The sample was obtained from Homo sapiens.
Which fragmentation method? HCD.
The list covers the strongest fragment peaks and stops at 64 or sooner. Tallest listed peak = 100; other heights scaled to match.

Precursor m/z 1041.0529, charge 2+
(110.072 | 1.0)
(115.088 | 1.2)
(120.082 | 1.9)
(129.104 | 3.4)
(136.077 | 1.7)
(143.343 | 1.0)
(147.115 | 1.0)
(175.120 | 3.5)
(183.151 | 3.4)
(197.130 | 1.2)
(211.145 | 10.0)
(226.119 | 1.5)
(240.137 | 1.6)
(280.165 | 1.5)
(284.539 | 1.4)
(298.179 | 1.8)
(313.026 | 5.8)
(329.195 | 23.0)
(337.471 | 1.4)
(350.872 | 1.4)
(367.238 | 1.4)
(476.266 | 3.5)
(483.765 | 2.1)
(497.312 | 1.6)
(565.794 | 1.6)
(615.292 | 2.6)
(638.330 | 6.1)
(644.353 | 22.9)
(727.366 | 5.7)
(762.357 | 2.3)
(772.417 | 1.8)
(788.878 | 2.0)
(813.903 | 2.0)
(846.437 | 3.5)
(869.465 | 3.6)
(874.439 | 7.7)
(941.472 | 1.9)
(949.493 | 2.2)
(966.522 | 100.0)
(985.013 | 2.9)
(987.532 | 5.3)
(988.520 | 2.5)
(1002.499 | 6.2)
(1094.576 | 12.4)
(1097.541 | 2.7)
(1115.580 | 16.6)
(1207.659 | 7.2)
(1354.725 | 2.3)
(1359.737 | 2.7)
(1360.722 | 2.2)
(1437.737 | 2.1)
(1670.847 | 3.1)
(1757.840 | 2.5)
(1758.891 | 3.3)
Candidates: {"LPLSGGSDFLQPPQPAFPGR": "near certain"}
Mods: none
Chemical formula: C96H145N25O27
Mass error: +8.2 ppm
Intensity explained: 80%
From protein: Coiled-coil domain-containing protein 117 (CCDC117, Q8IWD4)
Position in protein: 11-30
Peak assignments:
120.08: imm. F
175.12: y(1)
183.15: a(2)
211.15: b(2)
226.12: int QP
280.17: int PLS-H2O
298.18: int PLS
329.20: y(3)
476.27: y(4)
638.33: int PPQPAF
644.35: y(6)
727.37: b(8)
772.42: y(7)
846.44: a(9)
869.47: y(8)
874.44: b(9)
949.49: y(9)-NH3
966.52: y(9)
987.53: b(10)
1094.58: y(10)
1115.58: b(11)
1207.66: y(11)
1354.73: y(12)
1437.74: b(14)
1670.85: y(16)
1757.84: y(17)